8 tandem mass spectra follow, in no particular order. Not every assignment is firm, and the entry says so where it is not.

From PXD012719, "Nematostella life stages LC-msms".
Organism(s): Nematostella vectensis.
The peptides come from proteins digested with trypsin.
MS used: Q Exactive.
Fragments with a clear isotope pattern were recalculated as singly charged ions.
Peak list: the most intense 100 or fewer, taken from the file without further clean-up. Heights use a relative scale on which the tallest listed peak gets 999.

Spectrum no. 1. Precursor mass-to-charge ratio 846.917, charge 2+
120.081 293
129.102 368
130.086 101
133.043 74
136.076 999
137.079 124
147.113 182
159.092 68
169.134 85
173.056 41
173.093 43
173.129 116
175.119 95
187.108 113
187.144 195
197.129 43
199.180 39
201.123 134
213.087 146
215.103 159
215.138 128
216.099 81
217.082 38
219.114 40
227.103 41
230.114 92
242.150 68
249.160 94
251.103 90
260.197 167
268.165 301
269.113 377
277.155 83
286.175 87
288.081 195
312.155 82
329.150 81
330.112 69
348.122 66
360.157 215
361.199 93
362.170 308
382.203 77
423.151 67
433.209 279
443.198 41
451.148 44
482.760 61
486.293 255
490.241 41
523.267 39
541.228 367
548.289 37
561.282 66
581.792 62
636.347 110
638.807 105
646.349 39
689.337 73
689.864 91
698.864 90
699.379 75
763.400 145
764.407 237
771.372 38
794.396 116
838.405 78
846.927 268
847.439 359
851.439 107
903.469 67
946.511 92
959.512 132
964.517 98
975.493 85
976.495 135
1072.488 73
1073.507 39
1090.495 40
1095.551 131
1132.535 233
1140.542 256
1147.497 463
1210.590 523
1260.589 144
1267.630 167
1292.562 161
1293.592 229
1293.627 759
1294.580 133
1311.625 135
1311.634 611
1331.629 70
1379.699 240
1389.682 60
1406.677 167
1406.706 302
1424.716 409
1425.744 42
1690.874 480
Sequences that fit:
1. HKEQLQSLMDTLYS, probability 98%
Labelled peaks:
136.08	imm. Y
137.08	imm. Y isotope
251.10	y2-H2O
269.11	y2
330.11	internal-MDT-H2O
348.12	internal-MDT
360.16	internal-LMD
382.20	y3
482.76	b8++
523.27	b4
548.29	b9++
636.35	b5
764.41	b6
794.40	b13++
838.41	precursor-NH3++
851.44	b7
946.51	b8-H2O
964.52	b8
1095.55	b9
1210.59	b10
1293.63	b11-H2O
1311.63	b11
1406.71	b12-H2O
1424.72	b12

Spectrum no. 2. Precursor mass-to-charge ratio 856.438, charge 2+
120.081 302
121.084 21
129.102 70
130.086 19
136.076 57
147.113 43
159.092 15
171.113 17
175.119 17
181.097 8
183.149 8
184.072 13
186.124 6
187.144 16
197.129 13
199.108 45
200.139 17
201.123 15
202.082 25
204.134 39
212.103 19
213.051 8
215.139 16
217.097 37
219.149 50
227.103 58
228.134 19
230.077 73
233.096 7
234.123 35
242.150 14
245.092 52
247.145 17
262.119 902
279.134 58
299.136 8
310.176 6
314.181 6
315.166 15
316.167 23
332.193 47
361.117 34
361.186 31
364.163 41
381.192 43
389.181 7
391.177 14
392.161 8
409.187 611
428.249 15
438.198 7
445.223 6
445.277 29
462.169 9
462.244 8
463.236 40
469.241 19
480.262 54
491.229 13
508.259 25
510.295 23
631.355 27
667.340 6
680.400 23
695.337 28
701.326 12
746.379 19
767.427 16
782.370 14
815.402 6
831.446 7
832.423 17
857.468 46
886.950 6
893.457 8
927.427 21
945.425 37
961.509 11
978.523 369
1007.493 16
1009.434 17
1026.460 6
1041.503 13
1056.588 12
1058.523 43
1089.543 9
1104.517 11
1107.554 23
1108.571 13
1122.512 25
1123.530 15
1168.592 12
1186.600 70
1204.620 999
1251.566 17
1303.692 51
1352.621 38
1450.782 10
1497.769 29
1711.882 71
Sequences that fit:
1. FNFVPEPNSGLSYIK, probability 99%
Labelled peaks:
120.08	imm. F
121.08	imm. F isotope
129.10	y1-H2O
130.09	y1-NH3
136.08	imm. Y
147.11	y1
171.11	internal-GL
184.07	internal-NS-H2O
197.13	internal-VP
199.11	internal-PE-CO
201.12	internal-LS
202.08	internal-NS
212.10	internal-PN
219.15	internal-FV-CO
227.10	internal-PE
234.12	a2
245.09	b2-NH3
247.15	internal-FV
262.12	b2
299.14	internal-PNS
361.19	internal-NFV
381.19	a3
391.18	b3-H2O
392.16	b3-NH3
409.19	b3
438.20	internal-PEPN
469.24	internal-PNSGL
480.26	a4
491.23	b4-NH3
508.26	b4
510.30	y4
680.40	y6
767.43	y7
927.43	b8-H2O
961.51	y9-NH3
978.52	y9
1089.54	y10-H2O
1107.55	y10
1186.60	y11-H2O
1204.62	y11
1303.69	y12
1450.78	y13

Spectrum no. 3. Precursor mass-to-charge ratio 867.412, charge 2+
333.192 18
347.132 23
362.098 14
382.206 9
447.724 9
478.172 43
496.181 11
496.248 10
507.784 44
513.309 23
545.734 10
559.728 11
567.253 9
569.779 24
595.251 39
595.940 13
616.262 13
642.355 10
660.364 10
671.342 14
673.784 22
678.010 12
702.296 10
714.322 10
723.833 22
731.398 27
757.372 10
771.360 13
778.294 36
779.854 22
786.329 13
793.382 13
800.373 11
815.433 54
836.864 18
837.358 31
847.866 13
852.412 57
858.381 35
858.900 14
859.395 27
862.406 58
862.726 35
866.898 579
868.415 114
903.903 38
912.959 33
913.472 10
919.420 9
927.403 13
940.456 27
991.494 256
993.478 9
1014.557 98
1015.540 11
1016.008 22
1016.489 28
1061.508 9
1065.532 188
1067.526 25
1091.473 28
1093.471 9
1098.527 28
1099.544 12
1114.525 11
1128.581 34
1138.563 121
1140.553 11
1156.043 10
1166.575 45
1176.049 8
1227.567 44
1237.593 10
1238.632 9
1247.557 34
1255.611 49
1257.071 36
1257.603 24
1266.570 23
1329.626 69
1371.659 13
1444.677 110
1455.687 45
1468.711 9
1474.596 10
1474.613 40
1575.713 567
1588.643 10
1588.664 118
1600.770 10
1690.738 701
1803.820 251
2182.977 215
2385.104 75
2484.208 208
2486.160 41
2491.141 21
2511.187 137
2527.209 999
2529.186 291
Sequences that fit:
1. NYSMVFPHDEPLAGR at M+1, probability 90%
Labelled peaks:
347.13	b3-H2O
447.72	y8++
478.17	b4-H2O
496.18	b4
496.25	y9++
513.31	y5
567.25	a5
569.78	y10++
595.25	b5
642.36	y6
757.37	y7
779.85	b14++
858.38	precursor-NH3++
866.90	precursor++
991.49	y9
1091.47	b9
1138.56	y10
1455.69	y13
1600.77	y14-H2O

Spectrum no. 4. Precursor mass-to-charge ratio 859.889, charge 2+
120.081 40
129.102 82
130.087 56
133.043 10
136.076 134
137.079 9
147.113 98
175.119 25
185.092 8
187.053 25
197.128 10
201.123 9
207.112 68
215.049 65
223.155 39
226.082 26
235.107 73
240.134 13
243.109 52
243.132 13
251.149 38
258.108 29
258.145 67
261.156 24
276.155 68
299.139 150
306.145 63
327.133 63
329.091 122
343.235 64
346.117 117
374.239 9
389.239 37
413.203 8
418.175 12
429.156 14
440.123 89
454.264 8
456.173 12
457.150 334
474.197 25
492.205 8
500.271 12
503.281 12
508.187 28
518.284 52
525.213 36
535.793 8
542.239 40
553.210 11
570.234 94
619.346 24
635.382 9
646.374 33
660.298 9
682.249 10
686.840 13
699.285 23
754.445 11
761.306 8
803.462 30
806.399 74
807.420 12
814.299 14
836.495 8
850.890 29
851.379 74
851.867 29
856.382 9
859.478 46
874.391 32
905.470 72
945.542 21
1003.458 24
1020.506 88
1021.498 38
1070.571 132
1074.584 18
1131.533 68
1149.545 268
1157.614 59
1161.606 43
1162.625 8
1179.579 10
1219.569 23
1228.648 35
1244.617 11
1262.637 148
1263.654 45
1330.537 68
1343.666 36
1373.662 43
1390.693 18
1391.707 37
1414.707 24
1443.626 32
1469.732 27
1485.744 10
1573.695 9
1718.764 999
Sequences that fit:
1. C[Pyro-carbamidomethyl]ANQIEDVC[Carbamidomethyl]KEIEK, probability 75%
Labelled peaks:
129.10	y1-H2O
130.09	y1-NH3
133.04	imm. C(cam)
147.11	y1
187.05	a2
215.05	b2
243.11	internal-NQ
243.13	internal-IE
258.15	y2-H2O
276.16	y2
329.09	b3
389.24	y3
418.18	internal-C[Carbamidomethyl]KE
429.16	a4
440.12	b4-NH3
457.15	b4
500.27	y4-H2O
518.28	y4
542.24	a5
553.21	b5-NH3
570.23	b5
646.37	y5
682.25	b6-NH3
686.84	y11-H2O++
699.29	b6
806.40	y6
814.30	b7
850.89	precursor-H2O++
851.38	precursor-NH3++
905.47	y7
1020.51	y8
1131.53	y9-H2O
1149.55	y9
1244.62	y10-H2O
1262.64	y10
1330.54	b11
1373.66	y11-NH3
1390.69	y11
1443.63	b12
1718.76	precursor

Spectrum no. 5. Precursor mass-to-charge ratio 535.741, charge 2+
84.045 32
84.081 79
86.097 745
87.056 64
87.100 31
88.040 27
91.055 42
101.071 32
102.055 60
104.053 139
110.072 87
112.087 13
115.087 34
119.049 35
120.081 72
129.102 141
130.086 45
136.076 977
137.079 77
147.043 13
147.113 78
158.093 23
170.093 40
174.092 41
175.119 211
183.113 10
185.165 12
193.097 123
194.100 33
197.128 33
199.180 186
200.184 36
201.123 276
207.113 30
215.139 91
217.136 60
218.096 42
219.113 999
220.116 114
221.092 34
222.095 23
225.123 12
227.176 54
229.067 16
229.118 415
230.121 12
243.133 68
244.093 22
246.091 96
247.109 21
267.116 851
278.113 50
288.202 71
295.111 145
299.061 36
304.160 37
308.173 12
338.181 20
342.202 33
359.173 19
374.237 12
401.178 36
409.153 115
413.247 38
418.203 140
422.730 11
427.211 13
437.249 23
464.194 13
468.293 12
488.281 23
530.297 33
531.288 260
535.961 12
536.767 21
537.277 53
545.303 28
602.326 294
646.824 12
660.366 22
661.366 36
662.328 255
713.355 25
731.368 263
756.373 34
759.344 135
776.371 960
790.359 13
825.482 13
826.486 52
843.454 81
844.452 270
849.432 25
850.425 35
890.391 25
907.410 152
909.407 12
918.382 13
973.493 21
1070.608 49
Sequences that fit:
1. YMNMLNER, probability 99%
Labelled peaks:
84.05	imm. E-H2O
86.10	imm. L/I
87.06	imm. N
87.10	imm. L/I isotope
102.06	imm. E
104.05	imm. M
112.09	imm. R-NH3
136.08	imm. Y
137.08	imm. Y isotope
158.09	y1-NH3
175.12	y1
218.10	internal-MN-CO
244.09	internal-NE
246.09	internal-MN
267.12	a2
295.11	b2
304.16	y2
359.17	internal-NML
401.18	y3-NH3
409.15	b3
418.20	y3
531.29	y4
662.33	y5
759.34	y6-NH3
776.37	y6
890.39	y7-NH3
907.41	y7

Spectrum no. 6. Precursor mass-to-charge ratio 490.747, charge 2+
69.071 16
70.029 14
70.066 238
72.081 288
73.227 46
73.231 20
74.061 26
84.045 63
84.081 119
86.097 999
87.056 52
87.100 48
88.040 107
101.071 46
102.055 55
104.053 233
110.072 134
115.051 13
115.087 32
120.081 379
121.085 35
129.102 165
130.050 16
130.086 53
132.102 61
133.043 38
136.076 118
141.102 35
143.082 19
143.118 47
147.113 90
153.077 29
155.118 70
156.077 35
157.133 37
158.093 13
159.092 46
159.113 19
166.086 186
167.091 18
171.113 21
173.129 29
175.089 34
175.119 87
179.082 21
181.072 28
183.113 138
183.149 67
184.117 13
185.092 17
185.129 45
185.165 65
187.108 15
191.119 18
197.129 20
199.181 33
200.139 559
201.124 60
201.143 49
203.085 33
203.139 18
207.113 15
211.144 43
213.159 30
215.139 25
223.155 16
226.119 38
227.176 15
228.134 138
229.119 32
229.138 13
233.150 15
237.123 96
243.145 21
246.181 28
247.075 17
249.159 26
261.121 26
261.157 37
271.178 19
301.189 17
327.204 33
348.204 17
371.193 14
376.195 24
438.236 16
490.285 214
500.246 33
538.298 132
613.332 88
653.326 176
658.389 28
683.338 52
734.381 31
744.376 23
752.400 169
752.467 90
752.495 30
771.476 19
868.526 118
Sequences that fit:
1. NKDAAIMAF, probability 45%
Labelled peaks:
84.08	imm. K-NH3
86.10	imm. L/I
87.06	a1
87.10	imm. L/I isotope
88.04	imm. D
104.05	imm. M
120.08	imm. F
121.09	imm. F isotope
166.09	y1
167.09	y1 isotope
226.12	b2-NH3
237.12	y2
243.15	b2
371.19	internal-DAAI
500.25	b5
613.33	b6
744.38	b7

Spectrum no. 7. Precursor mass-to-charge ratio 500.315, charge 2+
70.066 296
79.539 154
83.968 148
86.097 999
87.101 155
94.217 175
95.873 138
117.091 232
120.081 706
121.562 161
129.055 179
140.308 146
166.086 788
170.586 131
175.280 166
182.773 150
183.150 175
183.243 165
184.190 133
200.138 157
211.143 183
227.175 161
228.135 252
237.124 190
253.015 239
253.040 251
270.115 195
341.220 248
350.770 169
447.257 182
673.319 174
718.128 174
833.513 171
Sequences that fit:
1. NLLLVPIAF, probability 98%
Labelled peaks:
70.07	imm. P
86.10	imm. L/I
87.10	imm. L/I isotope
120.08	imm. F
166.09	y1
183.15	internal-PI-CO
200.14	a2
211.14	internal-PI
227.18	internal-LL
228.14	b2
237.12	y2
341.22	b3
447.26	y4

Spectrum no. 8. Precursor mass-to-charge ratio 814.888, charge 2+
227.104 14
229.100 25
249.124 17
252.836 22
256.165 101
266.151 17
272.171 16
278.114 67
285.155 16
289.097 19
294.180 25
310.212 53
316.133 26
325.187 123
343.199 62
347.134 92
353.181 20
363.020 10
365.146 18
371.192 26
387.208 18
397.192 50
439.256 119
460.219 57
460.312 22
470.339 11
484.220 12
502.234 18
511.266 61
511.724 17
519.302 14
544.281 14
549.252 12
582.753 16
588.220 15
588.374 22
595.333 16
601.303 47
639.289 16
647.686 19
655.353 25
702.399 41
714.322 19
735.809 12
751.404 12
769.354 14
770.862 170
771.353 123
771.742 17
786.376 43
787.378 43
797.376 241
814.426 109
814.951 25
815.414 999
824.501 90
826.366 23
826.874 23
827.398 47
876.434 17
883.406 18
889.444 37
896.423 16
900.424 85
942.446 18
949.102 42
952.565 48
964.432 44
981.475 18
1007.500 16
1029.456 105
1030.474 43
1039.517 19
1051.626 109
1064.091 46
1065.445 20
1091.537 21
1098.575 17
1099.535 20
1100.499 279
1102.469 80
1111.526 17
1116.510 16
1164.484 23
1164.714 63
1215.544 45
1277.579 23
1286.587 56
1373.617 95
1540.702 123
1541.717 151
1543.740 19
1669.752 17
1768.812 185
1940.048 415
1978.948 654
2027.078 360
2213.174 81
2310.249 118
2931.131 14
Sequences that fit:
1. [Carbamyl]-IVSWAENGQGSYFK, probability 85%
Labelled peaks:
256.17	b2
294.18	y2
325.19	b3-H2O
343.20	b3
511.27	b4-H2O
544.28	y4
601.30	y5
769.35	y7-NH3
786.38	y7
787.38	y7 isotope
826.37	b7-NH3
883.41	b8-NH3
900.42	b8
1029.46	y9
1100.50	y10
1286.59	y11
1373.62	y12